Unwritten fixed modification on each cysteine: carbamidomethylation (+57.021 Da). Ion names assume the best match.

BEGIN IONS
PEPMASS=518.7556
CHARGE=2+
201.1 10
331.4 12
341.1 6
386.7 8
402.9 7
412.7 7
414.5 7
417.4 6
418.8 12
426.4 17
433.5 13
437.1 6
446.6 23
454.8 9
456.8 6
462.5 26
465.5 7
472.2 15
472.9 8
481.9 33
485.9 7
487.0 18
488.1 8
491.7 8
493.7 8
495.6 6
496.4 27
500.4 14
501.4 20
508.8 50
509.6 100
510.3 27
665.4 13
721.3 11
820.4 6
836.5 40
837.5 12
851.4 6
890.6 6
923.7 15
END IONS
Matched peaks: 201.1: b2, 331.4: y3, 418.8: y7++, 446.6: y4, 462.5: y8++, 509.6: p-H2O++, 721.3: y6, 836.5: y7, 837.5: y7 13C, 890.6: b8, 923.7: y8
Suggested sequence: LSDM[Oxidation]QDALK, 99%
Share of listed intensity explained: 42%
Backbone bonds with an ion: 6 of 8
Protein: ribonuclease T2 (M408DRAFT_260268, A0A0C2WZJ5)
Taxon: Serendipita vermifera
Measured neutral mass: 1035.497 Da
Order not fixed by the main ion series: M4-Q5, A7-L8

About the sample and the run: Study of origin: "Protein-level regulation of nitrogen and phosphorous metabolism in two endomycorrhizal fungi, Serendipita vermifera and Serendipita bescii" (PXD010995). Taxon: Serendipita vermifera MAFF 305830. Conditions of this sample: method: 2D LC-MS/MS, LTQ Orbitrap. Digested with trypsin. MS2 resolution: low (0.5 m/z tolerance).